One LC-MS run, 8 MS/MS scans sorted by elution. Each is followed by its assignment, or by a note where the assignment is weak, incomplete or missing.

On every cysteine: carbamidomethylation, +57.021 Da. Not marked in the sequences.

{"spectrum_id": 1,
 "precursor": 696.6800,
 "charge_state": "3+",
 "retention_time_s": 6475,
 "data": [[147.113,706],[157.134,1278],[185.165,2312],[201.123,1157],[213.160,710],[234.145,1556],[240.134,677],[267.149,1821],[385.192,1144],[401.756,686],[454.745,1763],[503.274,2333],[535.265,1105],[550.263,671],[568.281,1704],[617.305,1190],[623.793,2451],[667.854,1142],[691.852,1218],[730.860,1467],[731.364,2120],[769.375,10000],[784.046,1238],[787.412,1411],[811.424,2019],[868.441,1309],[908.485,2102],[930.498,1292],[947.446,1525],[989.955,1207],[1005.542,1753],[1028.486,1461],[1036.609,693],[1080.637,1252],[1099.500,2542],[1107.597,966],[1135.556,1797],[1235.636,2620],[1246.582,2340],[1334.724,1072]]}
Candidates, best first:
#1 IANDNVTLFACVPHSLCR as its M+1 isotope - 0.80
Peak assignments:
ion	m/z
y4	535.265
y6	769.375
y6^2	385.192
y7	868.441
y8	1028.486
y9	1099.500
y9^2	550.263
y10	1246.582
y10^2	623.793
y12^2	730.860
a2	157.134
y12^2 isotope	731.364

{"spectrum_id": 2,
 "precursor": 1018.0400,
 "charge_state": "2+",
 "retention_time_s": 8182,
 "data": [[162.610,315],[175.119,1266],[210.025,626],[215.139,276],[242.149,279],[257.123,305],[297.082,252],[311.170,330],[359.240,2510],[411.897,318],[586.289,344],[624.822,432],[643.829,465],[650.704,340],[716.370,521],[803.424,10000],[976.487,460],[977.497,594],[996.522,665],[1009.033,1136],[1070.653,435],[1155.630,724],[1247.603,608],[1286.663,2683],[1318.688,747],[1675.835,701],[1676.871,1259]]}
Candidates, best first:
#1 TLVDMRYPSLAIAEDIAR as its M+1 isotope - 0.90
Source protein: Vitellogenin-6 (vit-6, P18948) | Position in protein: 449-466 | Residues the ladder does not order: T1-L2, V3-D4, M5-R6, S9-D15, I16-A17
Peak assignments:
ion	m/z
y1	175.119
y3	359.240
y11	1155.630
y12	1318.688
y14^2	803.424
b2	215.139
b6	716.370
b8	976.487
b15	1675.835
y5-NH3	586.289
p-NH3^2	1009.033
b8 isotope	977.497

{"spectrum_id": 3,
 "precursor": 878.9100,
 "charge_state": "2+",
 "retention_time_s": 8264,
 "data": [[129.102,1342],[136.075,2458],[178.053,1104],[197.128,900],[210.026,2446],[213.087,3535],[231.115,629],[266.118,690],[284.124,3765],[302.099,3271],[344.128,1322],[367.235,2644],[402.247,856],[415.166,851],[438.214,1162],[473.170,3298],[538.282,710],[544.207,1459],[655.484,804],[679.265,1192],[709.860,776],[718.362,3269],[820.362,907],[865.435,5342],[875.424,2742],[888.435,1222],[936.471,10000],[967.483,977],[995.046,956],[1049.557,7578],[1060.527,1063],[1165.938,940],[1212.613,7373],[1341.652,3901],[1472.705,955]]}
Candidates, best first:
#1 APDMEYLAFNMAVQR as its M+1 isotope - 0.99
Source protein: Cytosolic purine 5'-nucleotidase (ntfc-1, Q95X21) | Position in protein: 43-57 | Residues the ladder does not order: A1-D3, N10-A12, V13-R15
Peak assignments:
ion	m/z
y3	402.247
y6	718.362
y7	865.435
y8	936.471
y9	1049.557
y10	1212.613
y11	1341.652
y12	1472.705
b3	284.124
b4	415.166
b5	544.207
b7	820.362
b3-H2O	266.118
int(PD)	213.087
int(PDM)	344.128
int(PDME)	473.170
imm(Y)	136.075

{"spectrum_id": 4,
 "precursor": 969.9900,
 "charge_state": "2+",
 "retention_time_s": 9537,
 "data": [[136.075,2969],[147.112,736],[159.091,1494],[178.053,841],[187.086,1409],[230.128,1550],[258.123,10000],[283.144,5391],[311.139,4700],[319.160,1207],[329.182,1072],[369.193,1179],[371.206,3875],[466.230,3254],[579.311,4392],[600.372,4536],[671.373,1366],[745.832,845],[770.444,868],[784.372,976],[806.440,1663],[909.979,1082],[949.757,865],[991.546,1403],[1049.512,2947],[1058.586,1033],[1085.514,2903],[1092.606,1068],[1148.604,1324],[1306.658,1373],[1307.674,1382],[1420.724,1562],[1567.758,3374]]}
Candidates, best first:
#1 AWIFNGTVQDNILFGDK as its M+1 isotope - 0.98
Source protein: Multidrug resistance-associated protein 5 (mrp-5, G5EE72) | Position in protein: 556-572 | Residues the ladder does not order: A1-W2, F4-N5, G6-T7, Q9-D10, N11-I12, G15-D16
Peak assignments:
ion	m/z
y1	147.112
y3	319.160
y4	466.230
y5	579.311
y7	806.440
y9	1049.512
y10	1148.604
y12	1306.658
y14	1567.758
b2	258.123
b3	371.206
a2	230.128
int(TVQ)	329.182
imm(W)	159.091

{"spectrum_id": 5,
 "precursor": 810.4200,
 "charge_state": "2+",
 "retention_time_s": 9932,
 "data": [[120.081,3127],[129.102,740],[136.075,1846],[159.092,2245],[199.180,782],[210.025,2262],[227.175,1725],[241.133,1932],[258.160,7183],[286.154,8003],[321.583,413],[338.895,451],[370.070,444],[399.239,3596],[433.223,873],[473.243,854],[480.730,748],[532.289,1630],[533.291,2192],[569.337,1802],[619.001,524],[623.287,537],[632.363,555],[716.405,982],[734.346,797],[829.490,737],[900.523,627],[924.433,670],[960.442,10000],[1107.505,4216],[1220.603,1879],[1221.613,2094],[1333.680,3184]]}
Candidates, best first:
#1 WVILFPEGGFYYK as its M+1 isotope - 0.99
Source protein: Phospholipid/glycerol acyltransferase domain-containing protein (acl-14, A0A486WXW2) | Position in protein: 203-215 | Residues the ladder does not order: W1-V2, P6-E7, G8-F10, Y11-K13
Peak assignments:
ion	m/z
y3	473.243
y6	734.346
y8	960.442
y8^2	480.730
y9	1107.505
y10	1220.603
y11	1333.680
b2	286.154
b3	399.239
y1-H2O	129.102
a2	258.160
int(IL-CO)	199.180
int(IL)	227.175
imm(F)	120.081
imm(Y)	136.075
imm(W)	159.092
y10 isotope	1221.613

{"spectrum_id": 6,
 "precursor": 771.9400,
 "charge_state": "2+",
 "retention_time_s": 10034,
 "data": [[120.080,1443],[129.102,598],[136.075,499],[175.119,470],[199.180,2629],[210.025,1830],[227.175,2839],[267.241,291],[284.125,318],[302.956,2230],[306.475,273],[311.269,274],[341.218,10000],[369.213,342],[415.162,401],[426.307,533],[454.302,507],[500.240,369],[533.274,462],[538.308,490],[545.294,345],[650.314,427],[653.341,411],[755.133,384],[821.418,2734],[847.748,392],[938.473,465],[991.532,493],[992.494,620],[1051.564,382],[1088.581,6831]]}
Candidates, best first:
#1 IINLPGLPADMLFK as its M+1 isotope - 0.99
Source protein: Carboxypeptidase (CELE_Y16B4A.2, K8ESM2) | Position in protein: 1606-1619 | Residues the ladder does not order: G6-L7, P8-A9, M11-K14
Peak assignments:
ion	m/z
y4	538.308
y5	653.341
y7	821.418
y9	991.532
y10	1088.581
b2	227.175
b3	341.218
b4	454.302
y1-H2O	129.102
a2	199.180
a4	426.307
int(PAD)	284.125
int(PADM)	415.162
imm(F)	120.080

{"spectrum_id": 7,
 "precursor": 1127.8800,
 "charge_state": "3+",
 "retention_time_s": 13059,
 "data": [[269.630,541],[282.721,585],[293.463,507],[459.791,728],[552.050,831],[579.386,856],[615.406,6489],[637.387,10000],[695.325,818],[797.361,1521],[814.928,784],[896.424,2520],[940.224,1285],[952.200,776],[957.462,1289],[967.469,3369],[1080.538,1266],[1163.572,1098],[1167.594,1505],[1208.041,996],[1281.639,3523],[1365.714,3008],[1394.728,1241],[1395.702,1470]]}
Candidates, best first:
#1 EKMELIDLEDDQIDAEVLNSLAVTMENFR as its M+1 isotope - 0.85
Source protein: Transitional endoplasmic reticulum ATPase homolog 1 (cdc-48.1, P54811) | Position in protein: 431-459 | Residues the ladder does not order: E1-V17, T24-R29
Peak assignments:
ion	m/z
y6	797.361
y7	896.424
y8	967.469
y9	1080.538
y10	1167.594
y11	1281.639
y12	1394.728

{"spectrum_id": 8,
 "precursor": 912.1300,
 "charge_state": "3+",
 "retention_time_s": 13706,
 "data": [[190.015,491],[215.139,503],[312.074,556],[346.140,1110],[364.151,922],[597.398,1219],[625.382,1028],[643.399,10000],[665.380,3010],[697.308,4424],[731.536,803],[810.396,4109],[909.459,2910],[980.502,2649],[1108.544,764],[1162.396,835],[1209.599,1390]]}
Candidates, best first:
#1 FDTLIDLYDTLTITQAVLFCNTR as its M+1 isotope - 0.90
Residues the ladder does not order: F1-T3, L4-I13, F19-R23
Peak assignments:
ion	m/z
y5	697.308
y6	810.396
y7	909.459
y8	980.502
y9	1108.544
y10	1209.599
b3	364.151
b3-H2O	346.140
int(TL)	215.139

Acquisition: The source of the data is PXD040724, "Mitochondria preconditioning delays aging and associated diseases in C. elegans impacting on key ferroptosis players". The sample was obtained from Caenorhabditis elegans. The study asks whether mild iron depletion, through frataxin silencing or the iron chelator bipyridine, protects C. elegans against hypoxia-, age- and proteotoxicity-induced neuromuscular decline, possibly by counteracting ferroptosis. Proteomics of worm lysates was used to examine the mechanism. Experimental condition: material: whole worms; extract: tryptic digest of worm lysate. Cleavage enzyme: trypsin. MS instrument: Q Exactive.